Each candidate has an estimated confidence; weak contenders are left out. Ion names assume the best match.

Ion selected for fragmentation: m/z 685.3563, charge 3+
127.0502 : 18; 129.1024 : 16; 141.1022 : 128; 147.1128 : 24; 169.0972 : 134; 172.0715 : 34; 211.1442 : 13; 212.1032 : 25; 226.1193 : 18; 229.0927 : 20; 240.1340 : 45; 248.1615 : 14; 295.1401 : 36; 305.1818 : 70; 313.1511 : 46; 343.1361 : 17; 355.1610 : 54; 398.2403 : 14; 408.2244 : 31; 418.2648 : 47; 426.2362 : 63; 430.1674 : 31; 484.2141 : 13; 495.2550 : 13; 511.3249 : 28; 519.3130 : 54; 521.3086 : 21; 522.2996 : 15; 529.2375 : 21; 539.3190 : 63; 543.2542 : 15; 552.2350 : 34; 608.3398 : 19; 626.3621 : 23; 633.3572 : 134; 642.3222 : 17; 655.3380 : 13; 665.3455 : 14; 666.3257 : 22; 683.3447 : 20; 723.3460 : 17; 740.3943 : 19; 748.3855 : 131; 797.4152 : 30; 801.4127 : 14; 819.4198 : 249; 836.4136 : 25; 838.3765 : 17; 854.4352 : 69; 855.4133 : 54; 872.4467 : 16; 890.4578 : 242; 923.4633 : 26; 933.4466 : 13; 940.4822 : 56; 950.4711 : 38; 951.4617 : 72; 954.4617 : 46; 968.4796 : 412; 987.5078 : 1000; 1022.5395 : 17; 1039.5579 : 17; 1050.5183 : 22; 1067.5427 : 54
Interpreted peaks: 147.11 -> y(1) | 248.16 -> y(2) | 305.18 -> y(3) | 418.26 -> y(4) | 519.31 -> y(5) | 633.36 -> y(6) | 748.39 -> y(7) | 819.42 -> y(8) | 890.46 -> y(9) | 987.51 -> y(10) | 211.14 -> b(2) | 426.24 -> b(4) | 539.32 -> b(5) | 740.39 -> b(8) | 797.42 -> b(9) | 854.44 -> b(10) | 968.48 -> b(11) | 1067.54 -> b(12) | 129.10 -> y(1)-18 | 801.41 -> y(8)-18 | 872.45 -> y(9)-18 | 408.22 -> b(4)-18 | 521.31 -> b(5)-18 | 608.34 -> b(6)-18 | 950.47 -> b(11)-18 | 951.46 -> b(11)-17 | 1050.52 -> b(12)-17 | 398.24 -> a(4) | 511.32 -> a(5) | 940.48 -> a(11) | 1039.56 -> a(12) | 141.10 -> int. PA-28 | 169.10 -> int. PA | 172.07 -> int. GN | 212.10 -> int. PN | 229.09 -> int. GGN | 240.13 -> int. PAA | 295.14 -> int. PNT-18 | 313.15 -> int. PNT | 355.16 -> int. PAAD
Sequence: LPNTLSGGGGNVPAADNTLGTK, confident, 99%
PTMs: none
Chemical formula: C86H144N26O32
Monoisotopic mass: 2053.0440 Da
Backbone bonds with an ion: 17 of 21
Neutral mass: 2053.047 Da
Stretches of unproven order: L1-P2, N3-T4, S6-G8

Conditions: Sample organism: Candidatus Methylomirabilis lanthanidiphila. Conditions of this sample: material: enriched S-layer patches from bioreactor enrichment culture; medium: nitrite mineral medium with methane; extract: S-layer enrichment (SDS boiling, ultracentrifugation). Cleavage enzyme: trypsin. Data were collected on Q Exactive.